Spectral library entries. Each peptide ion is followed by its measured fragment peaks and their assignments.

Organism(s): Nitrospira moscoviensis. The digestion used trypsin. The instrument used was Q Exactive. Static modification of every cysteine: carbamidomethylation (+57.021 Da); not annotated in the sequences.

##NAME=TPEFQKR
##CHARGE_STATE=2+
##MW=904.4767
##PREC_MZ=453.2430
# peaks
x=70.066 y=100 "imm(P)"
x=72.081 y=83
x=72.085 y=5
x=72.401 y=6
x=72.405 y=15
x=74.061 y=24 "a1"
x=84.045 y=13 "imm(E-H2O)"
x=84.081 y=27 "imm(K-NH3)"
x=86.097 y=29
x=101.071 y=5 "imm(Q)"
x=102.055 y=9 "imm(E)"
x=104.053 y=5
x=109.040 y=11
x=110.071 y=42
x=112.075 y=8
x=112.087 y=9 "imm(R-NH3)"
x=116.071 y=5
x=117.586 y=4
x=120.080 y=20 "imm(F)"
x=127.086 y=7
x=129.102 y=27
x=130.085 y=5
x=136.075 y=7
x=147.113 y=9
x=153.102 y=5
x=155.081 y=8
x=158.092 y=6 "y1-NH3"
x=171.112 y=24 "a2"
x=171.148 y=38
x=175.118 y=43 "y1"
x=180.076 y=13
x=182.128 y=24
x=183.112 y=5
x=199.107 y=26 "b2"
x=199.144 y=7
x=199.180 y=4
x=208.071 y=13
x=209.103 y=4
x=210.123 y=4
x=213.085 y=4
x=227.101 y=22 "int(PE)"
x=303.211 y=8 "y2"
x=310.139 y=5 "b3-H2O"
x=339.176 y=7
x=345.189 y=10 "y5-H2O^2"
x=366.200 y=7
x=367.171 y=7
x=384.709 y=7
x=402.720 y=74 "y6^2"
x=431.221 y=4
x=431.272 y=11 "y3"
x=435.196 y=4
x=479.169 y=7
x=494.749 y=10
x=568.280 y=15
x=578.338 y=42 "y4"
x=629.374 y=5
x=649.340 y=4
x=689.371 y=6 "y5-H2O"
x=694.314 y=6
x=707.381 y=31 "y5"
x=708.270 y=6
x=804.428 y=9 "y6"
x=836.197 y=4
Match confidence: 99%

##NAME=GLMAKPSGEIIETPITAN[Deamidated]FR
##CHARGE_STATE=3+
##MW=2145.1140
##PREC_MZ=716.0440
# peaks
x=155.081 y=5
x=157.133 y=8
x=159.091 y=4
x=169.133 y=4
x=171.112 y=9 "b2"
x=173.055 y=4
x=175.119 y=20 "y1"
x=183.148 y=10 "int(PI-CO)"
x=185.091 y=8 "int(PS)"
x=185.127 y=11
x=185.164 y=4
x=199.179 y=4
x=200.138 y=6 "int(AK)"
x=201.123 y=6
x=203.102 y=5
x=211.143 y=4 "int(PI)"
x=226.117 y=4
x=232.139 y=16
x=243.132 y=5 "int(EI)"
x=262.118 y=8
x=302.152 y=8 "b3"
x=322.186 y=100 "y2"
x=349.829 y=4
x=371.157 y=5 "int(PSGE)"
x=373.189 y=7 "b4"
x=436.737 y=9
x=437.226 y=4
x=470.380 y=4
x=484.237 y=7 "int(PSGEI)"
x=491.219 y=9 "y4-NH3"
x=499.244 y=5
x=548.765 y=4
x=562.258 y=12
x=609.301 y=11 "y5"
x=610.297 y=4
x=612.331 y=9
x=629.265 y=5
x=660.380 y=7
x=684.375 y=4
x=710.322 y=4
x=722.382 y=6 "y6"
x=725.313 y=15
x=726.345 y=4
x=775.407 y=17
x=793.443 y=10
x=818.417 y=4
x=819.430 y=31 "y7"
x=840.348 y=14
x=857.464 y=4
x=857.967 y=12
x=871.426 y=17 "b9"
x=872.458 y=23
x=920.487 y=7 "y8"
x=922.015 y=13
x=971.560 y=4
x=984.499 y=21 "b10"
x=985.521 y=9
x=987.400 y=15
x=1030.566 y=5
x=1031.517 y=5 "y9-H2O"
x=1049.525 y=10 "y9"
x=1101.460 y=6
x=1102.446 y=7
x=1249.529 y=4
Match confidence: 99%

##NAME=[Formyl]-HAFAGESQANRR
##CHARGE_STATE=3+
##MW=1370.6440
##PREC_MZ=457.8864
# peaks
x=95.060 y=23
x=101.071 y=15 "imm(Q)"
x=102.055 y=17 "imm(E)"
x=104.053 y=18
x=110.071 y=63 "imm(H)"
x=112.087 y=33 "imm(R-NH3)"
x=120.080 y=38 "imm(F)"
x=121.039 y=99
x=122.071 y=17
x=126.066 y=13
x=127.086 y=16
x=129.102 y=84
x=130.086 y=16
x=133.042 y=34
x=136.075 y=28
x=136.087 y=13
x=147.112 y=27
x=155.081 y=19
x=158.092 y=12 "y1-NH3"
x=164.081 y=21
x=169.133 y=15
x=172.071 y=14
x=173.128 y=13
x=175.118 y=100 "y1"
x=178.063 y=31
x=191.092 y=13
x=191.116 y=19
x=192.076 y=19
x=209.102 y=15 "a2"
x=217.646 y=22
x=219.087 y=24 "b2-H2O"
x=219.112 y=17
x=232.140 y=14
x=237.097 y=15 "b2"
x=267.678 y=14
x=272.171 y=18
x=300.676 y=22
x=345.222 y=26
x=349.170 y=13
x=366.196 y=36 "y6^2"
x=395.202 y=14
x=401.226 y=32
x=404.221 y=20
x=435.253 y=23
x=451.882 y=15 "prec-H2O^3"
x=455.202 y=12 "b4"
x=464.190 y=19
x=482.282 y=13
x=494.748 y=43 "y9^2"
x=503.290 y=14
x=555.229 y=17
x=563.262 y=13
x=568.280 y=78 "y10^2"
x=589.329 y=14
x=600.343 y=22
x=603.799 y=90 "y11^2"
x=609.798 y=16
x=626.268 y=47
x=634.295 y=14
x=657.363 y=35
x=714.365 y=19 "y6-NH3"
x=737.297 y=18
x=891.555 y=23
x=900.415 y=13 "y8-NH3"
Match confidence: 85%

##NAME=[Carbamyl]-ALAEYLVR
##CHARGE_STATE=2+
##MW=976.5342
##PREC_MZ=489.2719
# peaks
x=68.770 y=4
x=70.065 y=16
x=72.081 y=24 "imm(V)"
x=72.179 y=5
x=72.185 y=8
x=76.749 y=5
x=84.081 y=8
x=86.096 y=100 "imm(L/I)"
x=87.055 y=8 "a1"
x=91.058 y=8
x=92.907 y=5
x=102.055 y=5 "imm(E)"
x=115.050 y=15 "b1"
x=119.655 y=4
x=120.080 y=11
x=129.101 y=7
x=130.086 y=6
x=157.133 y=20 "int(LA-CO)"
x=167.055 y=11
x=175.118 y=21 "y1"
x=185.127 y=10 "int(LA)"
x=194.092 y=5
x=199.132 y=11
x=205.227 y=5
x=215.126 y=8
x=228.133 y=27 "b2"
x=243.953 y=5
x=245.981 y=4
x=299.170 y=8 "b3"
x=363.787 y=10
x=381.797 y=14
x=387.269 y=10 "y3"
x=418.993 y=44
x=426.795 y=10
x=470.325 y=6
x=550.333 y=24 "y4"
x=679.370 y=16 "y5"
x=680.383 y=6
x=750.410 y=32 "y6"
x=820.201 y=6
x=863.486 y=7 "y7"
Match confidence: 85%